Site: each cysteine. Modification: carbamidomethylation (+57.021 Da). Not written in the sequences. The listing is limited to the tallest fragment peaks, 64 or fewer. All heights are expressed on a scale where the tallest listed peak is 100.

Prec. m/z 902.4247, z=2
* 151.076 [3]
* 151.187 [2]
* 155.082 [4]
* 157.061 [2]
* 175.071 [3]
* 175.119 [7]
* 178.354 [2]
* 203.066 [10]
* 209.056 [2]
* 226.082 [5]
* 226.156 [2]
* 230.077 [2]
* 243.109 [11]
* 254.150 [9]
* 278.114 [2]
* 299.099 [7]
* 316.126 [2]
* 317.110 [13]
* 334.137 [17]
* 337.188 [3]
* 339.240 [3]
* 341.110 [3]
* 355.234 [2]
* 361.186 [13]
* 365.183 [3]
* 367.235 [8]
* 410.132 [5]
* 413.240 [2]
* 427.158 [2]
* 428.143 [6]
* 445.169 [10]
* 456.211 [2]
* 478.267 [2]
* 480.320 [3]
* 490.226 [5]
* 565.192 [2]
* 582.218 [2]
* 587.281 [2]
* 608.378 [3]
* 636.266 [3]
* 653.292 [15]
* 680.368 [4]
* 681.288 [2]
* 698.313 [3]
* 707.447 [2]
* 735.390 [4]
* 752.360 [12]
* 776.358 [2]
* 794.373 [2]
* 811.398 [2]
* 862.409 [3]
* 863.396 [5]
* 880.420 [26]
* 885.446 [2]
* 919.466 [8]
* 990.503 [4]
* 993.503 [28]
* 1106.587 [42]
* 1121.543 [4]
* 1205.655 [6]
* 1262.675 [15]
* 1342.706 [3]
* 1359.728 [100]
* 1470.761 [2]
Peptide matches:
1. EIYNYMAPYVSSNPR | 90%
PTMs: none | Formula: C81H118N20O25S | Calculated monoisotopic mass: 1802.8298 Da | Share of listed intensity explained: 5% | Measured neutral mass: 1802.835 Da | Residues whose order the peaks leave open: E1-Y5, P8-P14
Peak annotations:
ion	m/z
y1	175.119
y4-NH3	456.211
y8	919.466
y9	990.503
y10	1121.543

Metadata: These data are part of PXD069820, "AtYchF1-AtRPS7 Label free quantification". Species: Arabidopsis thaliana. Experimental condition: material: whole seedlings; time: 11 days old. For digestion, trypsin was used. Note that the data were acquired on Orbitrap Fusion Lumos with HCD fragmentation.